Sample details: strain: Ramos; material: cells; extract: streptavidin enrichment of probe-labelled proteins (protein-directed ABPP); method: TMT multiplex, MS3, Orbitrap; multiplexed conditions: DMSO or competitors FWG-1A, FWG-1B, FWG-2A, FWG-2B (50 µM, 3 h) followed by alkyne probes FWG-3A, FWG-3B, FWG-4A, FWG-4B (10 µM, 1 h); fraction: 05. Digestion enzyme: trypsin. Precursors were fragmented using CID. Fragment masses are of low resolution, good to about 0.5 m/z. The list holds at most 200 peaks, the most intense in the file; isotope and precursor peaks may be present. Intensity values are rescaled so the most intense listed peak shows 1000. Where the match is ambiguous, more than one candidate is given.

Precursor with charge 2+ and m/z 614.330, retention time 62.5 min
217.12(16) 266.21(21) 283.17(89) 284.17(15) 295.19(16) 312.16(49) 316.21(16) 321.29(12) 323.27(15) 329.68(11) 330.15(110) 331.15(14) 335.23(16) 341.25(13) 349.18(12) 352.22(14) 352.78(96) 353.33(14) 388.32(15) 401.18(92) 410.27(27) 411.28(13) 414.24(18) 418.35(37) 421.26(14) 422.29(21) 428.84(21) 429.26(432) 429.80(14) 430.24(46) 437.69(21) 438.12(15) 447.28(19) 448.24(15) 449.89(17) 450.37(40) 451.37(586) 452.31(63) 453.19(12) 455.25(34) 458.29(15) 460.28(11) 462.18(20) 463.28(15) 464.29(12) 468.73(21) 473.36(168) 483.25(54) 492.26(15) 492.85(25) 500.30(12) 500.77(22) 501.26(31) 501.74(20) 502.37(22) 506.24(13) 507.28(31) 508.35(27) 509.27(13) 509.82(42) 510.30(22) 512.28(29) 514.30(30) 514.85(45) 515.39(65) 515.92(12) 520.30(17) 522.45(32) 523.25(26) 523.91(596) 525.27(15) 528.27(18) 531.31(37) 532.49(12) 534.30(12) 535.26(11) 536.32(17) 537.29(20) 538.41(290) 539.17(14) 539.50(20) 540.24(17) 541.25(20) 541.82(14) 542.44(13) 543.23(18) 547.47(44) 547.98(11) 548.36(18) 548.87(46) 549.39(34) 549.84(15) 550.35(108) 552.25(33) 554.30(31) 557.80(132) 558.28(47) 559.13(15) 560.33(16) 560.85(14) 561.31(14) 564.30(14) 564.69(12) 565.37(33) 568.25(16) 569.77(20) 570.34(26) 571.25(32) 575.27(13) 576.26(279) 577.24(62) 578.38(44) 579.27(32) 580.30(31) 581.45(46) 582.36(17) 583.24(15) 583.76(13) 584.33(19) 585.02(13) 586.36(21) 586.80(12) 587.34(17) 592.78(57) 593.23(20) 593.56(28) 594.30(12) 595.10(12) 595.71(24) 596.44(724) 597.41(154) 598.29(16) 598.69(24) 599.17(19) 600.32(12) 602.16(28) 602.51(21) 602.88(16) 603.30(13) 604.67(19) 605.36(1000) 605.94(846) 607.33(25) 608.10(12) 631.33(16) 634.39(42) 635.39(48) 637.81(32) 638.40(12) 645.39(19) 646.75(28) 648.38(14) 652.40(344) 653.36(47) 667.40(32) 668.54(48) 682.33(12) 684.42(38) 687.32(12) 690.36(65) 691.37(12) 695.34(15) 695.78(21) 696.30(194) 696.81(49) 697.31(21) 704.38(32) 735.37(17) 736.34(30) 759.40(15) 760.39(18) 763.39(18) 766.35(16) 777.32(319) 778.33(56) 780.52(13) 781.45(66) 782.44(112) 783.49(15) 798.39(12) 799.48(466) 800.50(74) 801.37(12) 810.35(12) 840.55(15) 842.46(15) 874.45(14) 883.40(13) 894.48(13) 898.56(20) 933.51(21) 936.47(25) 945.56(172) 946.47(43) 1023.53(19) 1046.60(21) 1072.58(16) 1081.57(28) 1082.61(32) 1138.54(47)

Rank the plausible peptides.
(ac)-ATDVFNSK(tmtpro), probability 99%

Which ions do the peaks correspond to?
451.37 y1+, 538.41 y2+, 652.40 y3+, 799.48 y4+, 557.80 y7++, 330.15 b3+, 429.26 b4+, 576.26 b5+, 690.36 b6+, 777.32 b7+, 634.39 y3-H2O+, 635.39 y3-NH3+, 781.45 y4-H2O+, 782.44 y4-NH3+, 312.16 b3-H2O+, 558.28 b5-H2O+, 401.18 a4+, 605.36 p-H2O++, 452.31 y1+ isotope, 559.13 b5-H2O+ isotope, 577.24 b5+ isotope, 653.36 y3+ isotope, 691.37 b6+ isotope, 778.33 b7+ isotope, 783.49 y4-NH3+ isotope, 800.50 y4+ isotope

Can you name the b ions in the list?
b3, b4, b5, b6 and b7.

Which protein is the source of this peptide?
Tumor necrosis factor alpha-induced protein 8 (TNFAIP8, O95379), residues 12 to 19.

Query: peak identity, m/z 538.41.
For m/z 538.41, the assignment is y2+: the last 2 residues (SK), charge 1+.